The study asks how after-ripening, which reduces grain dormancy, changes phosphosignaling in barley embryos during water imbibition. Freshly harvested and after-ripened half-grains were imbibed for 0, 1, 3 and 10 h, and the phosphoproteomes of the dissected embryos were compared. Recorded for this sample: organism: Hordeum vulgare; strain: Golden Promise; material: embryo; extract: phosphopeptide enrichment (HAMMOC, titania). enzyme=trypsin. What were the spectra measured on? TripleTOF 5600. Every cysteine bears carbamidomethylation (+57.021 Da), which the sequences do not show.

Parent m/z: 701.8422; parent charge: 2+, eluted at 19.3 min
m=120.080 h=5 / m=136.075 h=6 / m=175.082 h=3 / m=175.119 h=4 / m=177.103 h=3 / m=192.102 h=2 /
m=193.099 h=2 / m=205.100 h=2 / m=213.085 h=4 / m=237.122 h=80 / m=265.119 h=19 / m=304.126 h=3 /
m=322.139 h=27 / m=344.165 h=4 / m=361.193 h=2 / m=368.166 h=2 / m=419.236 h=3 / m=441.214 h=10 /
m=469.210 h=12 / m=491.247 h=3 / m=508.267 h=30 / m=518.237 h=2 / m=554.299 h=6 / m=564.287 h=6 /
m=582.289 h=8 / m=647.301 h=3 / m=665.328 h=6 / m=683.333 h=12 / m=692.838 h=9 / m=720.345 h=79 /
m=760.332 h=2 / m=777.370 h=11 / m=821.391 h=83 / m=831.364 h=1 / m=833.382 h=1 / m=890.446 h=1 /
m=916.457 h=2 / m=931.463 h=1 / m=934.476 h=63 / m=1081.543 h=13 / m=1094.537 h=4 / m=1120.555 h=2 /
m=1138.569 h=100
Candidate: TYGFLTPDFWR
Est. probability: 0.99
Other candidates: n/a
PTMs: none
Chemical formula: C69H91N15O17
Monoisotopic mass: 1401.6717 Da
Mass error: -1.3 ppm
Precursor neutral mass: 1401.670 Da
Order not fixed by the main ion series: T1-Y2, P7-D8
Annotation: 120.080: immonium F | 136.075: immonium Y | 175.119: y1 | 213.085: internal-PD | 237.122: a2 | 265.119: b2 | 304.126: b3-H2O | 322.139: b3 | 344.165: y2-NH3 | 361.193: y2 | 441.214: a4 | 469.210: b4 | 491.247: y3-NH3 | 508.267: y3 | 554.299: a5 | 564.287: b5-H2O | 582.289: b5 | 665.328: b6-H2O | 683.333: b6 | 692.838: precursor-H2O(2+) | 720.345: y5 | 821.391: y6 | 916.457: y7-H2O | 934.476: y7 | 1081.543: y8 | 1120.555: y9-H2O | 1138.569: y9